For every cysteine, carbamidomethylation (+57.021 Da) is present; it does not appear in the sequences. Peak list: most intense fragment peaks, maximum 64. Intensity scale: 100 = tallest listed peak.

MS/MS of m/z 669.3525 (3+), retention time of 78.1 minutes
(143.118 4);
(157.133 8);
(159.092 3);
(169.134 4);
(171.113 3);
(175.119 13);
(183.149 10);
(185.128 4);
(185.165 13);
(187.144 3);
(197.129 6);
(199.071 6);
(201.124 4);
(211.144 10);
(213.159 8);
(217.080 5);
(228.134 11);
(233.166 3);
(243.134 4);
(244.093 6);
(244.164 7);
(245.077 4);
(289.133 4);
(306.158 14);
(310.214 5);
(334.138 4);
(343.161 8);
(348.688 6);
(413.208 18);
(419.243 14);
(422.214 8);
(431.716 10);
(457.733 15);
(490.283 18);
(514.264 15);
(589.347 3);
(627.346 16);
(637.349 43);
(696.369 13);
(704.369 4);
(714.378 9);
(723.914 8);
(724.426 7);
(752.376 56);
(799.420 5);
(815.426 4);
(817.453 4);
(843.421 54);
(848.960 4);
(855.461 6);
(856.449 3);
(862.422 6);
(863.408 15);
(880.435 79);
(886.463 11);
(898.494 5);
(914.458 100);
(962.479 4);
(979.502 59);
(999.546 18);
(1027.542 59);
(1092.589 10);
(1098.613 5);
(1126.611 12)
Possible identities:
#1 RLEDLSEAIVQDFAIMR, probability 99%
Molecular formula: C87H144N24O28S | Calculated mass: 2005.0303 Da | Error: +2.7 ppm | Bond coverage: 13 of 16 | Protein match: GOLD domain-containing protein (PSYICH_LOCUS3261, A0A9P0CIH2) | Location: 139-155 | Protein's organism: Psylliodes chrysocephalus | Measured neutral mass: 2005.036 Da | Residues the ladder does not order: R1-D4
Ions assigned: 157.133 is AI-CO internal, 175.119 is y1, 185.128 is AI internal, 185.165 is IV-CO internal, 199.071 is SE-H2O internal, 201.124 is LS internal, 213.159 is IV internal, 217.080 is SE internal, 228.134 is VQ internal, 243.134 is LE internal, 244.093 is QD internal, 245.077 is ED internal, 289.133 is y2-NH3, 306.158 is y2, 334.138 is DFA internal, 343.161 is VQD internal, 348.688 is b6-H2O(2+), 413.208 is b7-H2O(2+), 419.243 is y3, 422.214 is b7(2+), 431.716 is y7-H2O(2+), 457.733 is b8(2+), 490.283 is y4, 514.264 is b4, 627.346 is b5, 637.349 is y5, 696.369 is b6-H2O, 714.378 is b6, 752.376 is y6, 815.426 is a7, 843.421 is b7, 862.422 is y7-H2O, 863.408 is y7-NH3, 880.435 is y7, 886.463 is a8, 914.458 is b8, 962.479 is y8-NH3, 979.502 is y8, 999.546 is a9, 1027.542 is b9, 1092.589 is y9, 1098.613 is a10, 1126.611 is b10

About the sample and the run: Derived from Psylliodes chrysocephalus. Sample details: material: whole body, adult females (pool of 4). The proteins underwent trypsin digestion. Instrument: Q Exactive; fragmentation: HCD.